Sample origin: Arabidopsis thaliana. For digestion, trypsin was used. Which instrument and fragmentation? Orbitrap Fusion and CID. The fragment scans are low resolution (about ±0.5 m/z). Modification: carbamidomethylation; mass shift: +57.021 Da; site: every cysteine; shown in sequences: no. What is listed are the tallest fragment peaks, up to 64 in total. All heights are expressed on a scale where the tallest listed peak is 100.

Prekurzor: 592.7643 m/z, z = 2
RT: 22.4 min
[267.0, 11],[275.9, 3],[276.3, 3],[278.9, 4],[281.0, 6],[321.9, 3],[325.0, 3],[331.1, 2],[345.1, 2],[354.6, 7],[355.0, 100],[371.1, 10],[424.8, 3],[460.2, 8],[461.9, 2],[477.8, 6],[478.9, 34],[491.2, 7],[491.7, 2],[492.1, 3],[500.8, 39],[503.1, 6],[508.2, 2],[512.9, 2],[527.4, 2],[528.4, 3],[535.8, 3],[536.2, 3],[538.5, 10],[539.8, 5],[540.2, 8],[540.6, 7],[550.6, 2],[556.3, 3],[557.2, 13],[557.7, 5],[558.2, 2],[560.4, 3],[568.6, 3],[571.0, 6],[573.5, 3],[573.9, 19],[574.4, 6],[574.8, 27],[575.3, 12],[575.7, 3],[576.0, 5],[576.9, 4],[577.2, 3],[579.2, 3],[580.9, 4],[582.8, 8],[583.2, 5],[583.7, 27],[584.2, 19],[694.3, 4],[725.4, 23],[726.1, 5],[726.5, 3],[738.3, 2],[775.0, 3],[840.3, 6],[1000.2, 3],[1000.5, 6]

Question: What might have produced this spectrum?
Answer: ALCDPHCSPK
Certainty: almost certain, 99%
Runners-up: none in contention

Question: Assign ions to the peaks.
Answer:
y3 331.1
y4 491.2
y6 725.4
y7 840.3
y8(2+) 500.8
b3 345.1
b4 460.2
b5 557.2
b6 694.3
precursor-H2O(2+) 583.7

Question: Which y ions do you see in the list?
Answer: y3, y4, y6, y7 and y8.

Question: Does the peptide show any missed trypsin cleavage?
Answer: It has none.